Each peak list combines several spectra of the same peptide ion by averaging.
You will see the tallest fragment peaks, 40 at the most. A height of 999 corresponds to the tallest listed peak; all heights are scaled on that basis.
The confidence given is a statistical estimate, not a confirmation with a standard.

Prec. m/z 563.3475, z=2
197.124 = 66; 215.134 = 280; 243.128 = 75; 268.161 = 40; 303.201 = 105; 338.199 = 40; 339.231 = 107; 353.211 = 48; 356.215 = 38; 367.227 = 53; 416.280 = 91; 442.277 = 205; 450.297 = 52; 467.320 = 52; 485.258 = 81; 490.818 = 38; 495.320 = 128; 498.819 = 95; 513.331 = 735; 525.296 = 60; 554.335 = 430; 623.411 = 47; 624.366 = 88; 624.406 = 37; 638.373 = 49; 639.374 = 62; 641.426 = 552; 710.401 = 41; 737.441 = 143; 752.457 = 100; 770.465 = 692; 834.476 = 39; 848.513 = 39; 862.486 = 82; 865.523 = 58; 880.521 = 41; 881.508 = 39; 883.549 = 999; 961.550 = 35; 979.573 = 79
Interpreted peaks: 883.549 y8 | 513.331 y5 | 770.465 y7 | 641.426 y6 | 554.335 prec-H2O 2+ | 215.134 a2 | 442.277 y8 2+ | 339.231 internal KPL | 303.201 y3 | 752.457 y7-H2O | 498.819 y9 2+ | 416.280 y4 | 862.486 b8-H2O | 485.258 b4 | 979.573 b9 | 243.128 b2 | 865.523 y8-H2O | 367.227 internal PLGV | 710.401 b6 | 268.161 internal PLG | 338.199 b3-H2O | 356.215 b3 | 624.406 y6-NH3 | 961.550 b9-H2O
Peptide matches:
- EILEKPLGVK | high
Modified residues: none | Calculated mass: 1124.6805 Da | Cleavages seen: 8 of 9 | Order not shown by the fragments: G8-V9

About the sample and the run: Organism of origin: Zea mays. MS2 fragmentation method: CID.